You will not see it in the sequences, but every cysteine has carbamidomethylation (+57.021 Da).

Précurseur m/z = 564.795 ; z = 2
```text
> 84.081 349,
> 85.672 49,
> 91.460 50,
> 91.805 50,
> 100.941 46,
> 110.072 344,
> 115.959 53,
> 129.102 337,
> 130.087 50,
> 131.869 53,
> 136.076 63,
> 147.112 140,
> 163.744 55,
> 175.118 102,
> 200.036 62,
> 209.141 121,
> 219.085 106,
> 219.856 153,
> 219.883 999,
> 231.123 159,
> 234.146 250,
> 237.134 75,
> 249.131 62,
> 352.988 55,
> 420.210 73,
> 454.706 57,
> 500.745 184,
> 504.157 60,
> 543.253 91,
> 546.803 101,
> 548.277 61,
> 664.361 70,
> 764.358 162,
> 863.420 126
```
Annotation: 147.112 y1 | 234.146 y2 | 420.210 y4 | 764.358 y7 | 863.420 y8 | 500.745 y9++ | 129.102 y1-H2O | 130.087 y1-NH3 | 249.131 b2-NH3 | 84.081 immonium K-NH3 | 110.072 immonium H
Matches:
1. KHVNVMGESK: 0.99
Mods: none
Elemental formula: C47H81N15O15S
Backbone bonds with an ion: 6 of 9
Protein match: Mature parasite-infected erythrocyte surface antigen (PF3D7_0500800, Q8I492)
Position in protein: 199-208
Taxon: Plasmodium falciparum
Residues whose order the peaks leave open: N4-M6, G7-E8

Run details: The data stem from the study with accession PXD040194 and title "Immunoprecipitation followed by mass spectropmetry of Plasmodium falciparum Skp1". In terms of species, the sample is from Plasmodium falciparum 3D7. Proteins were cut into peptides with trypsin. Fragmentation by HCD; spectra measured on Q Exactive HF.